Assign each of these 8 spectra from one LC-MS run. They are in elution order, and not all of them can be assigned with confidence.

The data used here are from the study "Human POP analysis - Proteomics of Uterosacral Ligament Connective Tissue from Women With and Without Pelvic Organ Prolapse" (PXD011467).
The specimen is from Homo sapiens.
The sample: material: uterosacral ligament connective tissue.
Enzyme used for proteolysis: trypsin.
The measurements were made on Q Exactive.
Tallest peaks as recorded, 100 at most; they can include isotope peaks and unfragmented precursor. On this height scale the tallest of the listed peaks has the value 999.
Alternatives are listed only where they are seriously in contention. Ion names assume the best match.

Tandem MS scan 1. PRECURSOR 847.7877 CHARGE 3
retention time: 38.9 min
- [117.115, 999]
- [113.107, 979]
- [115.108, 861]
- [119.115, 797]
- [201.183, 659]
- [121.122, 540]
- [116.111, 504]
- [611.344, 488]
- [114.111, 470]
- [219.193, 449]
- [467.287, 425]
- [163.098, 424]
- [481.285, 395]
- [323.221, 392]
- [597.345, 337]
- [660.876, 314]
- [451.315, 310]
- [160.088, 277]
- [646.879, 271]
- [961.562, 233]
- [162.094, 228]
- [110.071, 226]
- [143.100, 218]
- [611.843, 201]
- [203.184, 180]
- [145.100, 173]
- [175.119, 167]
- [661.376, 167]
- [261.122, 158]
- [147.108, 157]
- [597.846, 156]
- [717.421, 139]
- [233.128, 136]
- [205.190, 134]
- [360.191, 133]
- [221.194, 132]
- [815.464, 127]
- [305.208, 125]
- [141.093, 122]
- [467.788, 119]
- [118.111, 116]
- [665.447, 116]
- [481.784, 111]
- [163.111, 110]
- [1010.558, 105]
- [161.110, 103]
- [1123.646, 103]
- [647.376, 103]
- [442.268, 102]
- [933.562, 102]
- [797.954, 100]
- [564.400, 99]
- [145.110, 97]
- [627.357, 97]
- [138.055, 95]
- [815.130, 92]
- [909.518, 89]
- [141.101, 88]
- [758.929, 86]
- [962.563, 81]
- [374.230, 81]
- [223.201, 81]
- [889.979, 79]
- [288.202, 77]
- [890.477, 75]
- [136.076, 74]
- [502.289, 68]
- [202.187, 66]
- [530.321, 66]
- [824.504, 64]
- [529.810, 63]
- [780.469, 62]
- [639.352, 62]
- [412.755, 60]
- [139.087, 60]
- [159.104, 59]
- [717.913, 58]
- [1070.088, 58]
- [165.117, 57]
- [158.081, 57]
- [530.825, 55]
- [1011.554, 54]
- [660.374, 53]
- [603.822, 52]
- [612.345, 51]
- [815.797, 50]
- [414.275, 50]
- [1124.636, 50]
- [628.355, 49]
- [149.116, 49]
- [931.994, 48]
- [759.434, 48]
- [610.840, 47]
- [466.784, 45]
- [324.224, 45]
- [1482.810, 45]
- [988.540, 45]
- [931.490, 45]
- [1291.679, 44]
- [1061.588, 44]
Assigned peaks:
m/z 451.315: y1+
m/z 564.400: y2+
m/z 665.447: y3+
m/z 780.469: y4+
m/z 909.518: y5+
m/z 1010.558: y6+
m/z 1123.646: y7+
m/z 1482.810: y10+
m/z 110.071: immonium H
m/z 136.076: immonium Y
m/z 305.208: whole tag
m/z 113.107: tag reporter
m/z 114.111: tag reporter
m/z 115.108: tag reporter
m/z 116.111: tag reporter
m/z 117.115: tag reporter
m/z 118.111: tag reporter
m/z 119.115: tag reporter
m/z 121.122: tag reporter
m/z 1011.554: y6+ iso1
Plausible peptides:
* (itraq8)-N(deam)MRSQHPYVLTEDTLK(itraq8)	more likely than not, 65%
* (itraq8)-NMRSQ(deam)HPYVLTEDTLK(itraq8)	less likely, 10%
* (itraq8)-NMRSQHPYVLTEDTLK(itraq8) isolated at M+1	less likely, 5%
* another sequence or form	less likely, 20%
Protein match: Collagen alpha-3(VI) chain (COL6A3, P12111)
Residues: 1916-1931
Measured neutral mass: 2540.341 Da

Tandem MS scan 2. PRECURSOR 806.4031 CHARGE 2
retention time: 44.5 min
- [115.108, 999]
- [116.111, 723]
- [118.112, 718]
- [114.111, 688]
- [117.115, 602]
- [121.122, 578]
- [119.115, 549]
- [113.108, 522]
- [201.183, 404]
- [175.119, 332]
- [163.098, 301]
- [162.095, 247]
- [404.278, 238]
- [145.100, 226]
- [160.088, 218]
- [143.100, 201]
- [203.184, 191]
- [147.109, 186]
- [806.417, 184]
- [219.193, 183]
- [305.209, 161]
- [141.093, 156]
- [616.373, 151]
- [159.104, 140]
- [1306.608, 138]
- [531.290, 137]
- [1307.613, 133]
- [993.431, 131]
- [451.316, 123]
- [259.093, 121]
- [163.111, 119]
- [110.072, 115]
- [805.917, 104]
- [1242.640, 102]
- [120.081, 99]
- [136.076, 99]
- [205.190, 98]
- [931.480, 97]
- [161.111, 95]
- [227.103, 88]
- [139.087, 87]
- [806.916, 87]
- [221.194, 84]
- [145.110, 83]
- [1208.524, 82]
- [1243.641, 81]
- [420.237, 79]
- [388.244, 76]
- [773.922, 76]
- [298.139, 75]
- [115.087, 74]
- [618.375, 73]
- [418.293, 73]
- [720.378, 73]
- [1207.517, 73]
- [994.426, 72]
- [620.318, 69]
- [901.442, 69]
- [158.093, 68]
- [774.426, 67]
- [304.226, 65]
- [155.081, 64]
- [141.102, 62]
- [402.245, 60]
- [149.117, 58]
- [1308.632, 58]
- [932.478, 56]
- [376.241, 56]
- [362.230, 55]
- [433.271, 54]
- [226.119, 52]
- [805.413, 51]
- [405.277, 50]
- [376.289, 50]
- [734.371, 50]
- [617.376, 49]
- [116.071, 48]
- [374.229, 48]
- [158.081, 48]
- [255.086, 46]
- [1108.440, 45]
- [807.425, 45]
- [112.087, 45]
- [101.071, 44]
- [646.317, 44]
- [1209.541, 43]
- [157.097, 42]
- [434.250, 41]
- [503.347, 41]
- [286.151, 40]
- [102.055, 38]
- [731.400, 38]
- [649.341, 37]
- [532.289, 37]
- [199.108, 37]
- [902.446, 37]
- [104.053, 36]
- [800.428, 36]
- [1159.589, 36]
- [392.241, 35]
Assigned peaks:
m/z 175.119: y1+
m/z 402.245: y3+
m/z 531.290: y4+
m/z 646.317: y5+
m/z 993.431: y8+
m/z 1108.440: y9+
m/z 1207.517: y10+
m/z 404.278: b1+
m/z 503.347: b2+
m/z 618.375: b3+
m/z 1308.632: b9+
m/z 158.093: y1-NH3+
m/z 286.151: y2-NH3+
m/z 376.289: a1+
m/z 101.071: immonium Q
m/z 102.055: immonium E
m/z 104.053: immonium M
m/z 112.087: immonium R-NH3
m/z 113.108: tag reporter
m/z 114.111: tag reporter
m/z 115.108: tag reporter
m/z 116.111: tag reporter
m/z 117.115: tag reporter
m/z 118.112: tag reporter
m/z 119.115: tag reporter
m/z 121.122: tag reporter
m/z 405.277: b1+ iso1
m/z 532.289: y4+ iso1
m/z 994.426: y8+ iso1
m/z 1208.524: y10+ iso1
Plausible peptides:
* (itraq8)-VVDSMEDEVQR isolated at M+1	almost certain, 99%
Intensity explained: 51%
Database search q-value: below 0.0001
Protein match: Phenylalanine--tRNA ligase alpha subunit (FARSA, Q9Y285)
Residues: 128-138
Measured neutral mass: 1610.792 Da (M+1 peak)

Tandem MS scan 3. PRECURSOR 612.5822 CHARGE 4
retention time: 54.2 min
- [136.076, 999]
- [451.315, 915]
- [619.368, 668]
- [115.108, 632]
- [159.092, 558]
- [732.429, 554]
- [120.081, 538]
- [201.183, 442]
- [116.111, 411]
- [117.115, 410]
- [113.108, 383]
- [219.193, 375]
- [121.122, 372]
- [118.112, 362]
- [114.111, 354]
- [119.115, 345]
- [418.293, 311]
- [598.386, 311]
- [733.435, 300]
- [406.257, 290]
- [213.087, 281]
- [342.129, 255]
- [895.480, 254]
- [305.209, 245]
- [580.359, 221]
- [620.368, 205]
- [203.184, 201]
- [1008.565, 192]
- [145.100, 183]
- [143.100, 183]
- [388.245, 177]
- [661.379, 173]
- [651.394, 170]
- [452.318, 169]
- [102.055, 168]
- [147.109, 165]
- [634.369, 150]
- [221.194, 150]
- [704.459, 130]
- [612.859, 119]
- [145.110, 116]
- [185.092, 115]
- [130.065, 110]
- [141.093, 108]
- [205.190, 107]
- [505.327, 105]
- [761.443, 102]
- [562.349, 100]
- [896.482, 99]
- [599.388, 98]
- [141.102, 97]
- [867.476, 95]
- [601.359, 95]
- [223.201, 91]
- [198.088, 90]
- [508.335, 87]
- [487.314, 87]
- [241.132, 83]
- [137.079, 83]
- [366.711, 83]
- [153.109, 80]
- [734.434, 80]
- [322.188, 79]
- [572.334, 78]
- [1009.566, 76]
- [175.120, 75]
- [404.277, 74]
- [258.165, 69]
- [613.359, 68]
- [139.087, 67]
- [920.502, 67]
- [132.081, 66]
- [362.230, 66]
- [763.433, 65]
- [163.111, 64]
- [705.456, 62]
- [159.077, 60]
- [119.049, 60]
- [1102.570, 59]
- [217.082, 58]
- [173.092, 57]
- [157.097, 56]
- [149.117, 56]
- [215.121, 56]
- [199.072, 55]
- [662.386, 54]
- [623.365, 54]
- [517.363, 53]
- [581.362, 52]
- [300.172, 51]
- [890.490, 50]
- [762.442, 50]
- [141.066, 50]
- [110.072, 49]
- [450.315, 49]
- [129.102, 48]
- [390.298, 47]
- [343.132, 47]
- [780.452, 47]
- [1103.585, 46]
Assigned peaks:
m/z 451.315: y1+
m/z 580.359: y2+
m/z 651.394: y3+
m/z 867.476: y5+
m/z 406.257: b1+
m/z 661.379: b4+
m/z 895.480: b6+
m/z 1008.565: b7+
m/z 634.369: y3-NH3+
m/z 920.502: y6-H2O+
m/z 572.334: b3-H2O+
m/z 562.349: a3+
m/z 102.055: immonium E
m/z 136.076: immonium Y
m/z 159.092: immonium W
m/z 305.209: whole tag
m/z 113.108: tag reporter
m/z 114.111: tag reporter
m/z 115.108: tag reporter
m/z 116.111: tag reporter
m/z 117.115: tag reporter
m/z 118.112: tag reporter
m/z 119.115: tag reporter
m/z 121.122: tag reporter
m/z 137.079: immonium Y iso1
m/z 452.318: y1+ iso1
m/z 581.362: y2+ iso1
m/z 662.386: b4+ iso1
m/z 896.482: b6+ iso1
m/z 1009.566: b7+ iso1
Plausible peptides:
* (itraq8)-TPSAAYLWVGTGASEAEK(itraq8) isolated at M+1	almost certain, 99%
Intensity explained: 48%
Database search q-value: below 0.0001
Protein match: Gelsolin (GSN, P06396)
Residues: 598-615
Measured neutral mass: 2446.300 Da (M+1 peak)

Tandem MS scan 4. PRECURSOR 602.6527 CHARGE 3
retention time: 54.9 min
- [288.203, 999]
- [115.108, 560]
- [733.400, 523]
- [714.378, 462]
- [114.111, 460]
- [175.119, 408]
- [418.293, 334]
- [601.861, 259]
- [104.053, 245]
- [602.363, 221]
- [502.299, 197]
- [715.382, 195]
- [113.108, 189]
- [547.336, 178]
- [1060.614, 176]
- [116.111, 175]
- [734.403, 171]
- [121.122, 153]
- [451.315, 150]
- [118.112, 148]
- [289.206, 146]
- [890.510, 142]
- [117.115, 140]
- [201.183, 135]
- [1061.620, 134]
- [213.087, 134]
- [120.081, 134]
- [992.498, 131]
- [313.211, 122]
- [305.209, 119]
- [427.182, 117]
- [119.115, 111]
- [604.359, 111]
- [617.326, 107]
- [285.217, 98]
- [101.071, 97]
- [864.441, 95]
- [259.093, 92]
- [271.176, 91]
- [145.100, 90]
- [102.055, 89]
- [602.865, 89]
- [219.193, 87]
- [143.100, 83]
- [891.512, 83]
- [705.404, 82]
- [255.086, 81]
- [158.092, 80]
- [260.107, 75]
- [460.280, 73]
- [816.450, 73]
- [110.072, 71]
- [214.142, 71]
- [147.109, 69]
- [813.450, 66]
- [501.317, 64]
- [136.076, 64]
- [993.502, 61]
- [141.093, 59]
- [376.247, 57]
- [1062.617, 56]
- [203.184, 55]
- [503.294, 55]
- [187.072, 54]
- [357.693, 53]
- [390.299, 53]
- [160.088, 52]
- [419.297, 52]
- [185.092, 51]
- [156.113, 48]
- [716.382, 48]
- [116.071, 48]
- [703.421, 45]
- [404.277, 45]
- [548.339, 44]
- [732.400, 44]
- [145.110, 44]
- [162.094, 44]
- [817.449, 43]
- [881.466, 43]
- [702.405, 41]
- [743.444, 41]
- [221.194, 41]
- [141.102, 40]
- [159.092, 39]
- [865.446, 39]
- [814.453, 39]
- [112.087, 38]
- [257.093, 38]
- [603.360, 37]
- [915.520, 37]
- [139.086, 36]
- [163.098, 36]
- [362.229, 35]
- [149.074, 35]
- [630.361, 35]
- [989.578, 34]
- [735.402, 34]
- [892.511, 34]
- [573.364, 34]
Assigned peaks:
m/z 175.119: y1+
m/z 288.203: y2+
m/z 502.299: y4+
m/z 617.326: y5+
m/z 714.378: y6+
m/z 357.693: y6++
m/z 813.450: y7+
m/z 418.293: b1+
m/z 547.336: b2+
m/z 604.359: b3+
m/z 733.400: b4+
m/z 864.441: b5+
m/z 992.498: b6+
m/z 158.092: y1-NH3+
m/z 271.176: y2-NH3+
m/z 390.299: a1+
m/z 705.404: a4+
m/z 185.092: internal PD-CO
m/z 187.072: internal EG
m/z 213.087: internal PD
m/z 260.107: internal MQ
m/z 427.182: internal PDVD
m/z 101.071: immonium Q
m/z 102.055: immonium E
m/z 104.053: immonium M
m/z 112.087: immonium R-NH3
m/z 113.108: tag reporter
m/z 114.111: tag reporter
m/z 115.108: tag reporter
m/z 116.111: tag reporter
m/z 117.115: tag reporter
m/z 118.112: tag reporter
m/z 119.115: tag reporter
m/z 121.122: tag reporter
m/z 289.206: y2+ iso1
m/z 419.297: b1+ iso1
m/z 548.339: b2+ iso1
m/z 715.382: y6+ iso1
m/z 716.382: y6+ iso2
m/z 734.403: b4+ iso1
m/z 735.402: b4+ iso2
m/z 814.453: y7+ iso1
m/z 865.446: b5+ iso1
m/z 993.502: b6+ iso1
Plausible peptides:
* (itraq8)-IEGEMQVPDVDIR isolated at M+1	almost certain, 99%
Intensity explained: 65%
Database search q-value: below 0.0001
Protein match: Neuroblast differentiation-associated protein AHNAK (AHNAK, Q09666)
Residues: 1092-1104
Measured neutral mass: 1804.936 Da (M+1 peak)

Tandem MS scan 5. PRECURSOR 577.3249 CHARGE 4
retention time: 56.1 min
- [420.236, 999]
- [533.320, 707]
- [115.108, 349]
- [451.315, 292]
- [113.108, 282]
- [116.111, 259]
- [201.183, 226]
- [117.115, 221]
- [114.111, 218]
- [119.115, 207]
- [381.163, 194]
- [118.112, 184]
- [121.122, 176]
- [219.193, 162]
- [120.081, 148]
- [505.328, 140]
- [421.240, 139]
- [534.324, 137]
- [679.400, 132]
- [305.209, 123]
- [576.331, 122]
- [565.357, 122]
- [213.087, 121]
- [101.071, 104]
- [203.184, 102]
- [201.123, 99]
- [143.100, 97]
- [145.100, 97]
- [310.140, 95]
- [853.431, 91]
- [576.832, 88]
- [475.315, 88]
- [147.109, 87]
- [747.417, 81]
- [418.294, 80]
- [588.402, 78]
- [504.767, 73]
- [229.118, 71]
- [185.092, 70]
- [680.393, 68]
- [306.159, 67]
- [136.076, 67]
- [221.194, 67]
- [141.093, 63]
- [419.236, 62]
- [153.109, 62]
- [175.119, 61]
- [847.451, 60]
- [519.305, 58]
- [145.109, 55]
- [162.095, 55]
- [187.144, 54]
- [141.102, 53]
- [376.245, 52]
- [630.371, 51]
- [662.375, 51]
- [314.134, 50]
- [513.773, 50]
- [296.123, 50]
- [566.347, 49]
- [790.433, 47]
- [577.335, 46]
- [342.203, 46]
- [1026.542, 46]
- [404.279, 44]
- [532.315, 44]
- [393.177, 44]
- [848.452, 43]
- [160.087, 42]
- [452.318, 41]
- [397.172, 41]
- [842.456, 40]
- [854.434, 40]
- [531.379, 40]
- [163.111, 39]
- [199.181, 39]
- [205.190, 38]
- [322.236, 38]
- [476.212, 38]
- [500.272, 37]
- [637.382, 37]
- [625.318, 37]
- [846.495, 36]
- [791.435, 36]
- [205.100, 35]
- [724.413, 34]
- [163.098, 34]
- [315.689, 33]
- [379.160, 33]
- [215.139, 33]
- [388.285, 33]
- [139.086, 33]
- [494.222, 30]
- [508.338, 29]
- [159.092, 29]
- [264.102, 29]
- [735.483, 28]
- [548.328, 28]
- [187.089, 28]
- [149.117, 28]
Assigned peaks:
m/z 451.315: y1+
m/z 565.357: y2+
m/z 679.400: y3+
m/z 420.236: b1+
m/z 533.320: b2+
m/z 630.371: b3+
m/z 842.456: b5+
m/z 548.328: y2-NH3+
m/z 662.375: y3-NH3+
m/z 790.433: y4-NH3+
m/z 1026.542: b7-H2O+
m/z 505.328: a2+
m/z 296.123: internal PDT-H2O
m/z 310.140: internal PPD
m/z 314.134: internal PDT
m/z 342.203: internal LLD
m/z 625.318: internal PPDTTL
m/z 101.071: immonium Q
m/z 305.209: whole tag
m/z 113.108: tag reporter
m/z 114.111: tag reporter
m/z 115.108: tag reporter
m/z 116.111: tag reporter
m/z 117.115: tag reporter
m/z 118.112: tag reporter
m/z 119.115: tag reporter
m/z 121.122: tag reporter
m/z 421.240: b1+ iso1
m/z 452.318: y1+ iso1
m/z 534.324: b2+ iso1
m/z 791.435: y4-NH3+ iso1
Plausible peptides:
* (itraq8)-DLPPDTTLLDLQNNK(itraq8) isolated at M+1	almost certain, 99%
Intensity explained: 55%
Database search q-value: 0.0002
Protein match: Decorin (DCN, P07585)
Residues: 78-92
Measured neutral mass: 2305.270 Da (M+1 peak)

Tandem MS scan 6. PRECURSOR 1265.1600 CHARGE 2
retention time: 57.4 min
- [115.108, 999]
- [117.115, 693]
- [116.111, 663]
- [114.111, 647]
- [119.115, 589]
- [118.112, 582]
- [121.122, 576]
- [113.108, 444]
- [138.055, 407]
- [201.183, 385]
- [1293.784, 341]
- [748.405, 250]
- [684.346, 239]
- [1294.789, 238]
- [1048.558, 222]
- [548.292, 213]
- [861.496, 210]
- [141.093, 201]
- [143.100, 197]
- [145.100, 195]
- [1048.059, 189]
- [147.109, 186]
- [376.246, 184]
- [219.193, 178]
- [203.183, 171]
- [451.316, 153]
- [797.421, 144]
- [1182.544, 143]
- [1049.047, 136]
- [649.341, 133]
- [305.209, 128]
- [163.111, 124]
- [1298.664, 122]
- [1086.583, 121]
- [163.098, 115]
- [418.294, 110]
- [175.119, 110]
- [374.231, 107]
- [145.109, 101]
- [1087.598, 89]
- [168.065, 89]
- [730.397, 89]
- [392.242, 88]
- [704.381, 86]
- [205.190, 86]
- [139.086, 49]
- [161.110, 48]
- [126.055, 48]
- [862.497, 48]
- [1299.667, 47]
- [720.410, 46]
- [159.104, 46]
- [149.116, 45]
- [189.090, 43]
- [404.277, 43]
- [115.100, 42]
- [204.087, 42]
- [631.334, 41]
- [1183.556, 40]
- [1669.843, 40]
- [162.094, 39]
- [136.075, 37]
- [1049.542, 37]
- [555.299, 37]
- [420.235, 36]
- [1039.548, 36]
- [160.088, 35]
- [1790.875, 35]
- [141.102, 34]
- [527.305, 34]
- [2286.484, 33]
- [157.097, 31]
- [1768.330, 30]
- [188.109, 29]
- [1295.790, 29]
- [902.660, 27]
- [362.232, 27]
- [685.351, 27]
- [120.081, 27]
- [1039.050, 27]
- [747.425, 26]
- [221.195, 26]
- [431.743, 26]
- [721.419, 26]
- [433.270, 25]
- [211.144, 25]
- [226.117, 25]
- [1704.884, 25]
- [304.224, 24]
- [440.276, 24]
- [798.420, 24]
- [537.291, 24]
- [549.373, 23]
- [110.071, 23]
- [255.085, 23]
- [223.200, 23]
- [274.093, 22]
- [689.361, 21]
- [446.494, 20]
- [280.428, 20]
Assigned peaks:
m/z 451.316: y1+
m/z 797.421: y4+
m/z 1182.544: y7+
m/z 1049.047: y15++
m/z 376.246: b1+
m/z 433.270: b2+
m/z 548.292: b3+
m/z 649.341: b4+
m/z 748.405: b5+
m/z 861.496: b6+
m/z 631.334: b4-H2O+
m/z 730.397: b5-H2O+
m/z 136.075: immonium Y
m/z 305.209: whole tag
m/z 113.108: tag reporter
m/z 114.111: tag reporter
m/z 115.108: tag reporter
m/z 116.111: tag reporter
m/z 117.115: tag reporter
m/z 118.112: tag reporter
m/z 119.115: tag reporter
m/z 121.122: tag reporter
m/z 798.420: y4+ iso1
m/z 862.497: b6+ iso1
m/z 1049.542: y15++ iso1
m/z 1183.556: y7+ iso1
Plausible peptides:
* (itraq8)-AGDTVIPLYIPQC(cam)GEC(cam)K(itraq8)	almost certain, 99%
Intensity explained: 54%
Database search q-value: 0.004
Protein match: Alcohol dehydrogenase class-3 (ADH5, P11766)
Residues: 85-101
Measured neutral mass: 2528.305 Da

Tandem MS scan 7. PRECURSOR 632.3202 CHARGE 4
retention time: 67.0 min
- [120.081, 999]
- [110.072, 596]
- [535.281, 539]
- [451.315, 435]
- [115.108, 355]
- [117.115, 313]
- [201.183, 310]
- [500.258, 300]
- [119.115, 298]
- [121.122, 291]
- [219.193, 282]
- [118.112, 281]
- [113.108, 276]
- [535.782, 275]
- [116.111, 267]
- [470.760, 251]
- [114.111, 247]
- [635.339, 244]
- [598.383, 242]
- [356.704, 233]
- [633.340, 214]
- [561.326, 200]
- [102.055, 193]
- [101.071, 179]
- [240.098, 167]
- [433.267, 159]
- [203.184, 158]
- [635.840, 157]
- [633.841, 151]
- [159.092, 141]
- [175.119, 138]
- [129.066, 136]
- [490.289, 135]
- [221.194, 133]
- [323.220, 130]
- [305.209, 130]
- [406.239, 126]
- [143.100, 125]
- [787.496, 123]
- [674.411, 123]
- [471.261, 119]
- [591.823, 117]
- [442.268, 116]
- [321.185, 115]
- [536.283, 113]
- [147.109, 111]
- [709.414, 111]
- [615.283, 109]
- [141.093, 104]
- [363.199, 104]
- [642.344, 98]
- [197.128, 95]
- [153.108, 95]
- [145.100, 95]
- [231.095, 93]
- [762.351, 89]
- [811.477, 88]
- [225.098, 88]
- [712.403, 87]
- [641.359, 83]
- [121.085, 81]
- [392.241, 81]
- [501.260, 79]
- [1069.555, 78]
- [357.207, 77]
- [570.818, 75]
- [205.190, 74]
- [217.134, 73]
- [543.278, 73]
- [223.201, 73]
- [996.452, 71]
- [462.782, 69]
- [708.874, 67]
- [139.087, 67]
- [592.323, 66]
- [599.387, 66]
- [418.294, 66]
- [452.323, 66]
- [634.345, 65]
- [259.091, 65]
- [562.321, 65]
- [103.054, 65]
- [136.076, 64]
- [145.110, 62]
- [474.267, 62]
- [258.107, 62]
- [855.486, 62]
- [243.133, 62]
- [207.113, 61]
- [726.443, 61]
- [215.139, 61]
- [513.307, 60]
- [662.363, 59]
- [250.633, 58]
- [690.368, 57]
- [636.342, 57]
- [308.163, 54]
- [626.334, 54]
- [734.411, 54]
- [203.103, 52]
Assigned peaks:
m/z 175.119: y1+
m/z 363.199: y3+
m/z 500.258: y4+
m/z 250.633: y4++
m/z 615.283: y5+
m/z 762.351: y6+
m/z 996.452: y8+
m/z 433.267: b1+
m/z 561.326: b2+
m/z 674.411: b3+
m/z 787.496: b4+
m/z 462.782: b5++
m/z 570.818: b7++
m/z 635.339: b8++
m/z 708.874: b9++
m/z 626.334: b8-H2O++
m/z 101.071: immonium Q
m/z 102.055: immonium E
m/z 110.072: immonium H
m/z 113.108: tag reporter
m/z 114.111: tag reporter
m/z 115.108: tag reporter
m/z 116.111: tag reporter
m/z 117.115: tag reporter
m/z 118.112: tag reporter
m/z 119.115: tag reporter
m/z 121.122: tag reporter
m/z 501.260: y4+ iso1
m/z 635.840: b8++ iso1
m/z 636.342: b8++ iso2
Plausible peptides:
* (itraq8)-QQILHSEEFLSFFDHSTR isolated at M+1	almost certain, 99%
Intensity explained: 38%
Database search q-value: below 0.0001
Protein match: Cytoplasmic dynein 1 intermediate chain 2 (DYNC1I2, Q13409)
Residues: 214-231
Measured neutral mass: 2525.252 Da (M+1 peak)

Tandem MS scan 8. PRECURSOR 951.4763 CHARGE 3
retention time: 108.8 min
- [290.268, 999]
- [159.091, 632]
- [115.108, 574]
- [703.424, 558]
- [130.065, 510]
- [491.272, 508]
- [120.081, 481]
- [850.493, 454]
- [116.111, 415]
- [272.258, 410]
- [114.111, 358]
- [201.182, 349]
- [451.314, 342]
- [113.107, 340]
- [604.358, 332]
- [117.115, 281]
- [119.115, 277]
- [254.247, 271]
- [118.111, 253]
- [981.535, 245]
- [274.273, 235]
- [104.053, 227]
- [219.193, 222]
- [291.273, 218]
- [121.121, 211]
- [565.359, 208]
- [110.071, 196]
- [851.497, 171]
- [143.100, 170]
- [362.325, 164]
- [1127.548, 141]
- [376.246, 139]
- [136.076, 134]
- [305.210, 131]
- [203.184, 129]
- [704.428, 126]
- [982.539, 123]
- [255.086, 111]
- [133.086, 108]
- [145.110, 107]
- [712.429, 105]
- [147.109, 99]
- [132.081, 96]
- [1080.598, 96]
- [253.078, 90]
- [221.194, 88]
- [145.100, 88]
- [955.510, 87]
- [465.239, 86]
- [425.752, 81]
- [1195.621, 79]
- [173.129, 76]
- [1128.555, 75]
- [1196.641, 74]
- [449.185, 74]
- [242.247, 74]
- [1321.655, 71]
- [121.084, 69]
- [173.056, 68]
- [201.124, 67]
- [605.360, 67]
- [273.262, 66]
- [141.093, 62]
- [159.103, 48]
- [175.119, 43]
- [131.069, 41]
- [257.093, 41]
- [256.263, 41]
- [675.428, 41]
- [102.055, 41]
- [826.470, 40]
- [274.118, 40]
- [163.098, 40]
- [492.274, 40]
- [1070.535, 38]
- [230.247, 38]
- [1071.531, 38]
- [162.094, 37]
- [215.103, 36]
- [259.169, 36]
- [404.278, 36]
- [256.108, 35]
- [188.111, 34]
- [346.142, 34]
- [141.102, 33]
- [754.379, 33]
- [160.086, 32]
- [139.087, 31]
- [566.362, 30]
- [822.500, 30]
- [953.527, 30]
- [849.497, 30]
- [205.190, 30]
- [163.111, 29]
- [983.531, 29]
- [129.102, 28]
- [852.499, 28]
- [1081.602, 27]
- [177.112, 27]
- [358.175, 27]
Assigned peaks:
m/z 451.314: y1+
m/z 565.359: y2+
m/z 712.429: y3+
m/z 826.470: y4+
m/z 955.510: y5+
m/z 1070.535: y6+
m/z 1127.548: y7+
m/z 376.246: b1+
m/z 491.272: b2+
m/z 604.358: b3+
m/z 703.424: b4+
m/z 850.493: b5+
m/z 981.535: b6+
m/z 1080.598: b7+
m/z 1195.621: b8+
m/z 1321.655: b10-H2O+
m/z 675.428: a4+
m/z 822.500: a5+
m/z 346.142: internal MVD
m/z 102.055: immonium E
m/z 104.053: immonium M
m/z 159.091: immonium W
m/z 305.210: whole tag
m/z 113.107: tag reporter
m/z 114.111: tag reporter
m/z 115.108: tag reporter
m/z 116.111: tag reporter
m/z 117.115: tag reporter
m/z 118.111: tag reporter
m/z 119.115: tag reporter
m/z 121.121: tag reporter
m/z 492.274: b2+ iso1
m/z 566.362: y2+ iso1
m/z 605.360: b3+ iso1
m/z 704.428: b4+ iso1
m/z 851.497: b5+ iso1
m/z 852.499: b5+ iso2
m/z 982.539: b6+ iso1
m/z 1071.531: y6+ iso1
m/z 1081.602: b7+ iso1
m/z 1128.555: y7+ iso1
Plausible peptides:
* (itraq8)-ADLVFMVDGSWSIGDENFNK(itraq8)	almost certain, 99%
Intensity explained: 53%
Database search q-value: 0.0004
Protein match: Collagen alpha-1(XIV) chain (COL14A1, Q05707)
Residues: 1031-1050
Measured neutral mass: 2851.407 Da